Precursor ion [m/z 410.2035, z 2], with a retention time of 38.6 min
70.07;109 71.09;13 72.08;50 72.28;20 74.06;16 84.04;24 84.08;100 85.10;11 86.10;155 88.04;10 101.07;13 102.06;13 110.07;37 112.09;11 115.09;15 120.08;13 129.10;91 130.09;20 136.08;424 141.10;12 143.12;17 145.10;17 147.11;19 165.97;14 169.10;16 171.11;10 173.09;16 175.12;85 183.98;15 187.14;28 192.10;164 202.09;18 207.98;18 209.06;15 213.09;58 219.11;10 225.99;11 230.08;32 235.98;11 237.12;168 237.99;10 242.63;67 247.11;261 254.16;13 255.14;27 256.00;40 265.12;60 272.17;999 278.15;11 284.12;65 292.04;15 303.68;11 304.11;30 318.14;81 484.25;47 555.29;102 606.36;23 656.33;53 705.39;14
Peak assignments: 175.12 [y1 +R]; 272.17 [y2 +P]; 484.25 [y4 +PD]; 242.63 [y4++]; 555.29 [y5 +A]; 278.15 [y5++]; 656.33 [y6 +T]; 265.12 [b2 +YT]; 254.16 [y2-H2O]; 255.14 [y2-NH3]; 247.11 [b2-H2O]; 318.14 [b3-H2O]; 237.12 [a2]; 141.10 [internal AP-CO]; 145.10 [internal TA-CO]; 169.10 [internal AP]; 173.09 [internal TA]; 213.09 [internal PD]; 284.12 [internal APD]; 70.07 [immonium P]; 74.06 [immonium T]; 88.04 [immonium D]; 112.09 [immonium R-NH3]; 136.08 [immonium Y]
Ranked matches:
#1 YTAPDPR	firm, 99%
Modified residues: none | Molecular formula: C36H54N10O12 | Calculated monoisotopic mass: 818.3923 Da | Error: +0.2 ppm | Bond coverage: 5 of 6 | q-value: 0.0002 | Order not fixed by the main ion series: P4-D5

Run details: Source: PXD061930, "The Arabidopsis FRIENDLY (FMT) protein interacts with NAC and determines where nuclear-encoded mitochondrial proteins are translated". The sample originates from Arabidopsis thaliana. The digestion used trypsin. Data were collected on Q Exactive Plus.